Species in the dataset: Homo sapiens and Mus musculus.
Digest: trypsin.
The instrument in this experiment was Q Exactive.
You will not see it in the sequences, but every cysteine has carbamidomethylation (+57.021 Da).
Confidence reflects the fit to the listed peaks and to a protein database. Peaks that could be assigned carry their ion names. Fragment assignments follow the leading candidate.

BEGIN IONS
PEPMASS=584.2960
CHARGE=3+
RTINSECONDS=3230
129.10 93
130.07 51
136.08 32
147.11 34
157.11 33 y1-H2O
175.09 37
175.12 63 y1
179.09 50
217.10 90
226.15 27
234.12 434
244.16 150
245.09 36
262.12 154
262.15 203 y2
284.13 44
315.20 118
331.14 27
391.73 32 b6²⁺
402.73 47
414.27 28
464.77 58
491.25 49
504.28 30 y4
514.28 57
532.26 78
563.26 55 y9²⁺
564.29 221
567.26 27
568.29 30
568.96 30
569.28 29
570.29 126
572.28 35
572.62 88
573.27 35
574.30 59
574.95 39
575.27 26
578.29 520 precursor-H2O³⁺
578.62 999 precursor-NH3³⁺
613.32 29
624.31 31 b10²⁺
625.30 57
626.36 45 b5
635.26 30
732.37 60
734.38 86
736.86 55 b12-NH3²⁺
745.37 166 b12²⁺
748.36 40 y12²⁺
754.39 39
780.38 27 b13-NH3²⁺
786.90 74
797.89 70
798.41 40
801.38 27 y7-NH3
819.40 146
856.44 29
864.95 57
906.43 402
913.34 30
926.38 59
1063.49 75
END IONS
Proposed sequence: VRQLERENAELESR + a sodium ion in place of a proton (+21.982 Da) (site open) 40%